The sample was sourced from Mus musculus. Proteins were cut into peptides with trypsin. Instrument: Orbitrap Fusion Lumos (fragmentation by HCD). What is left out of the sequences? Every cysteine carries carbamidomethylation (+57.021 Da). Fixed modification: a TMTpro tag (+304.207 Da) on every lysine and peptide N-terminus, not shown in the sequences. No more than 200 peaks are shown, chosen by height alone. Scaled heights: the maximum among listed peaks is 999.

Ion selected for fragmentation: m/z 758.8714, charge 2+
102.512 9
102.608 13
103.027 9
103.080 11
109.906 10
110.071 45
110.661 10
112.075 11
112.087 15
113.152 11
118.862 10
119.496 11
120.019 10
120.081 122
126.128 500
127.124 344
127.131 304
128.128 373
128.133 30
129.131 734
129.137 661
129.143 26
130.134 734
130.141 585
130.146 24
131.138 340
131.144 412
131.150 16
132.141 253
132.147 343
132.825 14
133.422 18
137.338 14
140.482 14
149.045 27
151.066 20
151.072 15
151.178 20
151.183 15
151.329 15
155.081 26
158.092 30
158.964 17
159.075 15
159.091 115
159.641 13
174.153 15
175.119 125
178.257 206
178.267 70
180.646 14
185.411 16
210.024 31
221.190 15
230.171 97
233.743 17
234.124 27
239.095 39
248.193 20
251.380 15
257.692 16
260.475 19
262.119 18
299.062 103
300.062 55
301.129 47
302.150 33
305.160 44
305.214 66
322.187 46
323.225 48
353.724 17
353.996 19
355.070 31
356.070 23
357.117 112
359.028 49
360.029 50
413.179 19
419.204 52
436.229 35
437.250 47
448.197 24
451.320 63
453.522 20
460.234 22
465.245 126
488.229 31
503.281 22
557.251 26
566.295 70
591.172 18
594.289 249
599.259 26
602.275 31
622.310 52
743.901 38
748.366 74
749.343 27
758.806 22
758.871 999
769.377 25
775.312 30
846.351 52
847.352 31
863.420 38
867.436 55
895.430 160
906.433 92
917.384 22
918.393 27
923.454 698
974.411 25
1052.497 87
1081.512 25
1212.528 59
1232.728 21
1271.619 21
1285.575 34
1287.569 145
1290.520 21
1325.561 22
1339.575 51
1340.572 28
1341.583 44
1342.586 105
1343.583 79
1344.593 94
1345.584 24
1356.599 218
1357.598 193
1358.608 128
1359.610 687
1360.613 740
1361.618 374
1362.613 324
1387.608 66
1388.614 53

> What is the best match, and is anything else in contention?
CEPGFWNFR (confidence 99%)

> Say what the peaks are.
112.087 = imm R-NH3; 120.081 = imm F; 126.128 = reporter; 127.124 = reporter; 127.131 = reporter; 128.128 = reporter; 128.133 = reporter; 129.131 = reporter; 129.137 = reporter; 129.143 = reporter; 130.134 = reporter; 130.141 = reporter; 130.146 = reporter; 131.138 = reporter; 131.144 = reporter; 131.150 = reporter; 132.141 = reporter; 132.147 = reporter; 158.092 = y1-NH3+; 159.091 = imm W; 175.119 = y1+; 302.150 = PGF internal; 305.160 = y2-NH3+; 305.214 = tag ion; 322.187 = y2+; 419.204 = y3-NH3+; 436.229 = y3+; 437.250 = a1+; 448.197 = FWN internal; 465.245 = b1+; 488.229 = PGFW internal; 566.295 = a2+; 594.289 = b2+; 602.275 = PGFWN internal; 622.310 = y4+; 748.366 = b4+; 749.343 = PGFWNF internal; 758.871 = prec++; 769.377 = y5+; 867.436 = a5+; 895.430 = b5+; 906.433 = y7-NH3+; 923.454 = y7+; 1052.497 = y8+; 1081.512 = b6+

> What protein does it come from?
Agrin (Agrn, A2ASQ1), residues 721 to 729.

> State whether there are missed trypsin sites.
Zero.